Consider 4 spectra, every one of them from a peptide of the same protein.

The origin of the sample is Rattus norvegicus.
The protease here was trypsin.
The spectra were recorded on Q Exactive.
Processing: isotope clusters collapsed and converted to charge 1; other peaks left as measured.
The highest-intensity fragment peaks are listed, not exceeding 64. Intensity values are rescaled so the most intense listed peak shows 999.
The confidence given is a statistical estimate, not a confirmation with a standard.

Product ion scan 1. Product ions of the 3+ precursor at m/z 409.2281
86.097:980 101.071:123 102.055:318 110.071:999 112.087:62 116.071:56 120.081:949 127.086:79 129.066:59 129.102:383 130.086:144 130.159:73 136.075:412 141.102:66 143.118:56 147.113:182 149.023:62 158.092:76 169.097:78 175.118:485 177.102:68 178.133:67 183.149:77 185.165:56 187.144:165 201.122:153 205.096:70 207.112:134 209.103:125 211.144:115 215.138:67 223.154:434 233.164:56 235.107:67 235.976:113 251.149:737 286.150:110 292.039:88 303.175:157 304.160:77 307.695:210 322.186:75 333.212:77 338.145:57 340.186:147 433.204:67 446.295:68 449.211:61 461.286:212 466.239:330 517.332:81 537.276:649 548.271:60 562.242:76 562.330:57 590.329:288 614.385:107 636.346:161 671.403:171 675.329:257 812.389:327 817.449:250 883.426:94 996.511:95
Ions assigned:
* 86.10 = imm(L/I)
* 101.07 = imm(Q)
* 102.06 = imm(E)
* 110.07 = imm(H)
* 112.09 = imm(R-NH3)
* 136.08 = imm(Y)
* 158.09 = y1-NH3
* 175.12 = y1
* 183.15 = internal-LP-CO
* 207.11 = internal-AY-CO
* 211.14 = internal-LP
* 223.15 = a2
* 235.11 = internal-AY
* 251.15 = b2
* 286.15 = y2-NH3
* 303.18 = y2
* 340.19 = internal-PLE
* 449.21 = y3-NH3
* 461.29 = b4
* 466.24 = y3
* 537.28 = y4
* 562.33 = a5
* 590.33 = b5
* 636.35 = y5
Assignment: HLPLEVAYQR
Posterior probability: 99%

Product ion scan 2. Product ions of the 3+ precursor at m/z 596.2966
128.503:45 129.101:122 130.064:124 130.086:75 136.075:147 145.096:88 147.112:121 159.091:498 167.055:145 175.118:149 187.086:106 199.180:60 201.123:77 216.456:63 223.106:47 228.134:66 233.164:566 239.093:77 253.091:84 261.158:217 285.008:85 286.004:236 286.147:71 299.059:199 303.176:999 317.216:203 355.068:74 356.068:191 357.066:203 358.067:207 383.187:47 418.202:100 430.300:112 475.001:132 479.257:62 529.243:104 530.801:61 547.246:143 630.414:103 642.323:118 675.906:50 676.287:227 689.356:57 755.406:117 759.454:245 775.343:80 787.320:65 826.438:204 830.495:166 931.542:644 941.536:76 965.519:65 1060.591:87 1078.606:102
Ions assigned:
* 136.08 = imm(Y)
* 159.09 = imm(W)
* 175.12 = y1
* 286.15 = y2-NH3
* 303.18 = y2
* 418.20 = y3
* 479.26 = internal-LHDL
* 529.24 = b4
* 547.25 = y4
* 642.32 = b5
* 676.29 = y5
* 755.41 = b6
* 826.44 = b7
Assignment: YLHDLLAWVEEN[+0.9840]QR
Posterior probability: 99%

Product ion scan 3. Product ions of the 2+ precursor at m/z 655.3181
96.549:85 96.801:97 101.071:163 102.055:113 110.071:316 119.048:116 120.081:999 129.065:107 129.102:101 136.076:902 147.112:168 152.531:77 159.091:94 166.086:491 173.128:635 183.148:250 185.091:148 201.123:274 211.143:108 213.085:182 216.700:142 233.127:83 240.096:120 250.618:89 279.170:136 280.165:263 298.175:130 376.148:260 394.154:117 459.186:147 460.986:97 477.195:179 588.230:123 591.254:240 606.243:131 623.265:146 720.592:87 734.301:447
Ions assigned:
* 101.07 = imm(Q)
* 102.06 = imm(E)
* 120.08 = imm(F)
* 136.08 = imm(Y)
* 166.09 = y1
* 173.13 = internal-IS-CO
* 183.15 = internal-PI-CO
* 185.09 = a2
* 201.12 = internal-IS
* 211.14 = internal-PI
* 213.09 = b2
* 279.17 = y2
* 280.17 = internal-PIS-H2O
* 298.18 = internal-PIS
* 376.15 = b3
* 459.19 = b4-H2O
* 477.20 = b4
* 588.23 = b5-H2O
* 606.24 = b5
* 734.30 = b6
Assignment: DPYTEQPISLF
Posterior probability: 99%

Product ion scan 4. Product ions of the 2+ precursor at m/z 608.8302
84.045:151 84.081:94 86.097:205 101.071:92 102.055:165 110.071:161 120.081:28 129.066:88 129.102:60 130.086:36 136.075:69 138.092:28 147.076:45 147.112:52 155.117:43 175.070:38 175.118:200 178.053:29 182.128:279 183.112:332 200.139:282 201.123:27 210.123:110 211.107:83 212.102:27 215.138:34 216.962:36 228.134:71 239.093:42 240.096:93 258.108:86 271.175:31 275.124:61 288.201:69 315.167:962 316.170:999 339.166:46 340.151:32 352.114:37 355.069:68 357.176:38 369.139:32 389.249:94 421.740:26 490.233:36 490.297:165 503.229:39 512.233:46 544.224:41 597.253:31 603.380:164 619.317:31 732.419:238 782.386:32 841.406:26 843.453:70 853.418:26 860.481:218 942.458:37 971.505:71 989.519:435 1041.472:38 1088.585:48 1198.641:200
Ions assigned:
* 84.05 = imm(E-H2O)
* 86.10 = imm(L/I)
* 101.07 = a1
* 102.06 = imm(E)
* 175.12 = y1
* 200.14 = a2
* 210.12 = b2-H2O
* 211.11 = b2-NH3
* 228.13 = b2
* 271.18 = y2-NH3
* 288.20 = y2
* 339.17 = b3-H2O
* 340.15 = b3-NH3
* 357.18 = b3
* 389.25 = y3
* 421.74 = y7-H2O^2+
* 490.30 = y4
* 597.25 = b5-NH3
* 603.38 = y5
* 732.42 = y6
* 843.45 = y7-NH3
* 860.48 = y7
* 971.51 = y8-H2O
* 989.52 = y8
* 1088.59 = y9
Assignment: QVEQELTTLR
Posterior probability: 99%

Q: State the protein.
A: Plectin (Plec, P30427).